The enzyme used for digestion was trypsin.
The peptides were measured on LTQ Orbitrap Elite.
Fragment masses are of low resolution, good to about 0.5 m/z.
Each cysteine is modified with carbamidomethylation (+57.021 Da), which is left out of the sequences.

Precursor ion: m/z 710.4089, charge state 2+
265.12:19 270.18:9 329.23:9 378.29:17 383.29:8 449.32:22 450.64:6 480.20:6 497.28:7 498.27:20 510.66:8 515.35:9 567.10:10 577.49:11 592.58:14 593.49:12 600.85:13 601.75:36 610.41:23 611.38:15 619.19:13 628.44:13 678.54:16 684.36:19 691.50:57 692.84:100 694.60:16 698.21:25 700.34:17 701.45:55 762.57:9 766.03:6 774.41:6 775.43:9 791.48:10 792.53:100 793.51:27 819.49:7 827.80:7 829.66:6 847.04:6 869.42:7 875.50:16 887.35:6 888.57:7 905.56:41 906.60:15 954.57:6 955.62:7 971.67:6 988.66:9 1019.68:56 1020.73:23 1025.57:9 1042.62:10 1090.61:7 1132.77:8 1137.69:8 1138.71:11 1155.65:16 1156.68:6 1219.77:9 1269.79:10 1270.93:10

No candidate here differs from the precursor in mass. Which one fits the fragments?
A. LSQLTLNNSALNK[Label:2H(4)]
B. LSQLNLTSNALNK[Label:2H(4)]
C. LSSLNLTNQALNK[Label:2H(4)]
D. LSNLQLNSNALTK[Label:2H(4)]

LSSLNLTNQALNK[Label:2H(4)], listed as C. Matched b and y ions: 10 for A, 10 for B, 19 for C and 4 for D.

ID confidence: 99%
What each peak is:
mz,ion
265.12,y2
270.18,b3-H2O
378.29,y3
383.29,b4-H2O
449.32,y4
497.28,b5-H2O
498.27,b5-NH3
515.35,b5
567.10,y10++
577.49,y5
610.41,b6-H2O or y11++
628.44,b6
691.50,y6
701.45,precursor-H2O++
774.41,y7-H2O
775.43,y7-NH3
792.53,y7
793.51,y7 isotope
888.57,y8-NH3
905.56,y8
906.60,y8 isotope
954.57,b9-NH3
971.67,b9
1019.68,y9
1020.73,y9 isotope
1025.57,b10-NH3
1042.62,b10
1132.77,y10
1137.69,b11-H2O
1138.71,b11-NH3
1155.65,b11
1156.68,b11 isotope
1219.77,y11
1269.79,b12
1270.93,b12 isotope